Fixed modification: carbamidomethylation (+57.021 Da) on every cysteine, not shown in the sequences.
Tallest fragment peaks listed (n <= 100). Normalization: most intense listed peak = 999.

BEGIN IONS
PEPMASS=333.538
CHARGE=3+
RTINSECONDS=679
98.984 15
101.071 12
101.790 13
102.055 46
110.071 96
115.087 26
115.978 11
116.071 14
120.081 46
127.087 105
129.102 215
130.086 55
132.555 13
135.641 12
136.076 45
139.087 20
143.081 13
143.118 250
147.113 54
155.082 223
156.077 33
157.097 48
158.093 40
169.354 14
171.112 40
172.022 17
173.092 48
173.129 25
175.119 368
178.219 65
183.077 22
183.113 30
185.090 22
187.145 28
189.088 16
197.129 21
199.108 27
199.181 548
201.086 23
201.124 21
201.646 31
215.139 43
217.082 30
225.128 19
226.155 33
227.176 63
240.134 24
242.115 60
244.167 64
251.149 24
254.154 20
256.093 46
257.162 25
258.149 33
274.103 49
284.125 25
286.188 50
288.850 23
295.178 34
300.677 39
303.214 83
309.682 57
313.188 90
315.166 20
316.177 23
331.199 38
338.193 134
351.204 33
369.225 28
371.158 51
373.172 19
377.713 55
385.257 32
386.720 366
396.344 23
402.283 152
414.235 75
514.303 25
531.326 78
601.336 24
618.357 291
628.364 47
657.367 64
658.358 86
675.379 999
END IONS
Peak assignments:
| m/z | ion |
|---|---|
| 102.06 | immonium E |
| 127.09 | internal-PG-CO |
| 155.08 | internal-PG |
| 158.09 | y1-NH3 |
| 175.12 | y1 |
| 189.09 | internal-SE-CO |
| 199.18 | a2 |
| 201.65 | y3++ |
| 217.08 | internal-SE |
| 227.18 | b2 |
| 242.12 | internal-PGS |
| 256.09 | internal-GSE-H2O |
| 257.16 | y4-H2O++ |
| 258.15 | y7+++ |
| 274.10 | internal-GSE |
| 286.19 | y2-NH3 |
| 300.68 | y5-H2O++ |
| 303.21 | y2 |
| 309.68 | y5++ |
| 338.19 | y6++ |
| 371.16 | internal-PGSE |
| 373.17 | internal-GSEV |
| 377.71 | y7-H2O++ |
| 385.26 | y3-NH3 |
| 386.72 | y7++ |
| 402.28 | y3 |
| 514.30 | y4-NH3 |
| 531.33 | y4 |
| 601.34 | y5-NH3 |
| 618.36 | y5 |
| 657.37 | y6-H2O |
| 658.36 | y6-NH3 |
| 675.38 | y6 |
Match: IIPGSEVKR
P(correct): 99%
Runners-up: nothing close
Modified residues: none
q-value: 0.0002
Source protein: Intersectin-2 (ITSN2, Q9NZM3)
Protein positions: 953-961
Taxon: Homo sapiens
Measured neutral mass: 997.592 Da
Stretches of unproven order: none

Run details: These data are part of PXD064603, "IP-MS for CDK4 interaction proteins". Material from Homo sapiens was analysed. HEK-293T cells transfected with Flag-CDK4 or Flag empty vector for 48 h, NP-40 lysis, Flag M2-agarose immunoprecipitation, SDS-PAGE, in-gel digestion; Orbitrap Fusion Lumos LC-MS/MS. Experimental condition: strain: HEK-293T; material: cells; genotype: Flag-CDK4 overexpression; treatment: anti-Flag immunoprecipitation; time: 48 h after transfection; extract: Flag M2-agarose pull-down, SDS-PAGE. Protease used: trypsin. Fragmentation: HCD; instrument: Orbitrap Fusion Lumos.